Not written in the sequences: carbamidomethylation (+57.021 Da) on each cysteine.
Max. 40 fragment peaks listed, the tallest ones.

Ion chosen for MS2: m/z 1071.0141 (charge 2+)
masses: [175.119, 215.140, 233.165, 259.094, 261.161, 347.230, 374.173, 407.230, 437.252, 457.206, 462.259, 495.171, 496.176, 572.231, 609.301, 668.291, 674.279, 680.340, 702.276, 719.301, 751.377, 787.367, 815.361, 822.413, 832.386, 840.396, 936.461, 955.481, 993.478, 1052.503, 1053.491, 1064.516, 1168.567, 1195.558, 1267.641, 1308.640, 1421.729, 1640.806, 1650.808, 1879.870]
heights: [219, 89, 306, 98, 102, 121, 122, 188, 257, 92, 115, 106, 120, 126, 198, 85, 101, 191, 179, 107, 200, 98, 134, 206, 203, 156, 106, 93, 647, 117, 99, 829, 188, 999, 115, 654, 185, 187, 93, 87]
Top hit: FIDDGGNLLMAGNAAAGDVYR picked at isotope +1
Estimated confidence: strong
Modifications: none
Chemical formula: C92H142N26O31S
Theoretical neutral mass: 2139.0055 Da
Cleavages seen: 13 of 20
Measured neutral mass: 2140.014 Da (M+1 peak)
Matched peaks: y1 175.119, y3 437.252, y5 609.301, y6 680.340, y7 751.377, y8 822.413, y9 936.461, y10 993.478, y11 1064.516, y12 1195.558, y13 1308.640, y14 1421.729, y19 1879.870, b2 261.161, b7 719.301, b8 832.386, b7-NH3 702.276, b8-NH3 815.361, a2 233.165

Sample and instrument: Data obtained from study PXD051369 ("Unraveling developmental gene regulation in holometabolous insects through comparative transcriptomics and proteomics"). The analysed material came from Bombyx mori. Conditions of this sample: material: whole animal; time: pupa, day 3 post-pupation; stage: pupa. The sample was digested using trypsin. The spectra come from Orbitrap Exploris 480, and fragmentation was by HCD.